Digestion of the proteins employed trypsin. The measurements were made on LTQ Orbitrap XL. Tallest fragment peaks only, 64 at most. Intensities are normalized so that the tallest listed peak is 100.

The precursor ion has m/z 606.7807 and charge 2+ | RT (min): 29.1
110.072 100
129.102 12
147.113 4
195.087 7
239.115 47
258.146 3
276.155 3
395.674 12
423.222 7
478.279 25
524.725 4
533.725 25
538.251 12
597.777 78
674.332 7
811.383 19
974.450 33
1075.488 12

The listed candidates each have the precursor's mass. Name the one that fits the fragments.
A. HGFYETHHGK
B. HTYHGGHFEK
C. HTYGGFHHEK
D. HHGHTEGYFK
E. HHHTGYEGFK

HTYHGGHFEK, option B. Matched b and y ion counts: 5 for A, 11 for B, 8 for C, 4 for D and 4 for E.

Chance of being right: 99%
Peak labels: imm. H at 110.072, y1-H2O+ at 129.102, y1+ at 147.113, HG internal at 195.087, b2+ at 239.115, y2-H2O+ at 258.146, y2+ at 276.155, b7++ at 395.674, y3+ at 423.222, b9-H2O++ at 524.725, b9++ at 533.725, y9++ at 538.251, precursor-H2O++ at 597.777, y6+ at 674.332, y7+ at 811.383, y8+ at 974.450, y9+ at 1075.488